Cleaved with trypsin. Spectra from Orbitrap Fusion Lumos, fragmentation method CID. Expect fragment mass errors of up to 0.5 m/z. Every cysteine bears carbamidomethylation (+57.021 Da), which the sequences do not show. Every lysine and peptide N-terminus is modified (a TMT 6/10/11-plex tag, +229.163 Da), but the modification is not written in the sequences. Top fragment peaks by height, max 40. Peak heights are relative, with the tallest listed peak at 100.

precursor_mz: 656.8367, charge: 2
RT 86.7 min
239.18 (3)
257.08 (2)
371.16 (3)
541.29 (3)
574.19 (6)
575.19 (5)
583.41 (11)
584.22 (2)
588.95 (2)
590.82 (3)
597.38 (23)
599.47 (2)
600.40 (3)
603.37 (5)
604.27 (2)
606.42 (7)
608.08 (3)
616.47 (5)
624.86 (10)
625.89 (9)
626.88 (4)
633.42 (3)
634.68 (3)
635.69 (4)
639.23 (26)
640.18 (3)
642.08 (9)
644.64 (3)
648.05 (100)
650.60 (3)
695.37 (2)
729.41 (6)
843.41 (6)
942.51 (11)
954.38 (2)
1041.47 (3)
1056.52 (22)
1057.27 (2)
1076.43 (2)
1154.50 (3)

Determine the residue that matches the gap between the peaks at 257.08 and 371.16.
The gap equals 114.08 and corresponds to asparagine (N), which has a residue mass of 114.04.

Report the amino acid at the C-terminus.
Threonine, symbol T.

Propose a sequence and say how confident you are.
EAGIENVNHT [99%]

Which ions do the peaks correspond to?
{"257.08": "y2", "371.16": "y3", "954.38": "y9", "600.40": "b4", "729.41": "b5", "843.41": "b6", "942.51": "b7", "1056.52": "b8", "597.38": "b9 2+", "239.18": "y2-H2O", "695.37": "y6-H2O", "583.41": "b4-NH3", "648.05": "p-H2O 2+"}